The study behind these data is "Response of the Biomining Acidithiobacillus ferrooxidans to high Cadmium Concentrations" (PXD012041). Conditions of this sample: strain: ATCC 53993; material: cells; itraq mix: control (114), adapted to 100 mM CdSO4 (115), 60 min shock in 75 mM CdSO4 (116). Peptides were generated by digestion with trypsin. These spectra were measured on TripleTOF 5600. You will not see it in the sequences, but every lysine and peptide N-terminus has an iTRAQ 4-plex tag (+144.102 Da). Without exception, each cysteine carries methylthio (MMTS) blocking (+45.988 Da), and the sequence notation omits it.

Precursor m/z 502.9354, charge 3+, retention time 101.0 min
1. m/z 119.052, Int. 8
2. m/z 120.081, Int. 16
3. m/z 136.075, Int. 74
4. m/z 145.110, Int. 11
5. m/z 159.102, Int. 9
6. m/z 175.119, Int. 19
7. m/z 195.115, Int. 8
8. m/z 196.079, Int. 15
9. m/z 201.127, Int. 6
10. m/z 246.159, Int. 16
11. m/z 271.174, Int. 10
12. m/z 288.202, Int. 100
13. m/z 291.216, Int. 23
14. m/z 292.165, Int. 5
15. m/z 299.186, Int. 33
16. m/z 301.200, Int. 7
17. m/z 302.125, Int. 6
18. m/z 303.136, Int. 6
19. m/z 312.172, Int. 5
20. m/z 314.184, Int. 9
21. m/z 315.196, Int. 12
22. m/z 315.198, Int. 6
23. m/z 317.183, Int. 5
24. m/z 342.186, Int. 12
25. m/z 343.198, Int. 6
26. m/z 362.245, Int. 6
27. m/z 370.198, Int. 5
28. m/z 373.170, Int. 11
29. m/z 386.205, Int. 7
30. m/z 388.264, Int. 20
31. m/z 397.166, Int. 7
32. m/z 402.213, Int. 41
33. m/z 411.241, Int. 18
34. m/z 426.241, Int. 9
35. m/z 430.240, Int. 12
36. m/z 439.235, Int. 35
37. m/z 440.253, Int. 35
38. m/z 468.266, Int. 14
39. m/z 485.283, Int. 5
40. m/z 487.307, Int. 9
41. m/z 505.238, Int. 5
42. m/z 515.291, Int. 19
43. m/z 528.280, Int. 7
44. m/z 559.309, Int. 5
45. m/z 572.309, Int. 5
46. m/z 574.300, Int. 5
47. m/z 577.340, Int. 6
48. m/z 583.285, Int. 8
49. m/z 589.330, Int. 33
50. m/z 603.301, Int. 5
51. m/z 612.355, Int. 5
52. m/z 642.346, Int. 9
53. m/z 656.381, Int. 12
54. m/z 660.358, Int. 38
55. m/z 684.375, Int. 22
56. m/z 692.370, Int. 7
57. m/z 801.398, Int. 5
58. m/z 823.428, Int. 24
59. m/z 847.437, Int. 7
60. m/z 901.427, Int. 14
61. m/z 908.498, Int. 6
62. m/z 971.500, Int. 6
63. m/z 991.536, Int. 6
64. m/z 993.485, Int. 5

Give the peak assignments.
y1 175.119, y2 288.202, y5 589.330, y6 660.358, y7 823.428, b1 246.159, b5 684.375, b6 847.437, y2-NH3 271.174, y3-NH3 386.205, y5-NH3 572.309, y6-H2O 642.346, y10-NH3++ 574.300, int. PPP 292.165, int. ASVD 373.170, int. PPPF 439.235, immonium F 120.081, immonium Y 136.075, whole tag 145.110

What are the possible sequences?
TPPPFYASVDLR
Match probability: 99%
Not ruled out: none found

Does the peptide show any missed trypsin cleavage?
No, none.

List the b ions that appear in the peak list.
b1, b5 and b6.

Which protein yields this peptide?
Glutamate--cysteine ligase (A4H96_02450, A0A179BPS9), residues 44 to 55; number of other genes with the same peptide: 1.

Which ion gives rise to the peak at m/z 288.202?
The identity of the m/z 288.202 peak is y2: the last 2 residues (LR), charge 1+.